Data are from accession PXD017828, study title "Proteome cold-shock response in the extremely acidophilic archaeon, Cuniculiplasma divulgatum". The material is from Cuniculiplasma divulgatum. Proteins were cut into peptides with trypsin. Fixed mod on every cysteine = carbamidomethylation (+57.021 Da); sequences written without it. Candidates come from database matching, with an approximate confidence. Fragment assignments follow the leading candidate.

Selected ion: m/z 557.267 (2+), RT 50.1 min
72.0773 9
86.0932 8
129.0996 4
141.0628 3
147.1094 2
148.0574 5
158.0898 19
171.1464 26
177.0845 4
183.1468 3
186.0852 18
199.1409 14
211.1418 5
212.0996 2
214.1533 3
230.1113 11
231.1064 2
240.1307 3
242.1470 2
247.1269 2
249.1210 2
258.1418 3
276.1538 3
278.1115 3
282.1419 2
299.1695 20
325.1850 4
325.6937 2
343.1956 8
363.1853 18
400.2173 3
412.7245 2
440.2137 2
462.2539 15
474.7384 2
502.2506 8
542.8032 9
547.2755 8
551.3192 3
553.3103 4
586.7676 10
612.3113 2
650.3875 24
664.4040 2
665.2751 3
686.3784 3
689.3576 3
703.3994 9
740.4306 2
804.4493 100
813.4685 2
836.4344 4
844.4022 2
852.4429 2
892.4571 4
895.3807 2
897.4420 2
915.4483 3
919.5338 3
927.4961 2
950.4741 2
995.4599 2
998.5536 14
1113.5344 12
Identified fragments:
y6: 689.3576
y7: 836.4344
y8: 950.4741
b2: 278.1115
y1-NH3: 158.0898
precursor: 1113.5344
Assignment: YNFSDVVNR
ID confidence: 90%
Formula: C49H72N14O16; Share of listed intensity explained: 9%; Bonds covered: 3 of 8; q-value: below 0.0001; Residues the ladder does not order: S4-R9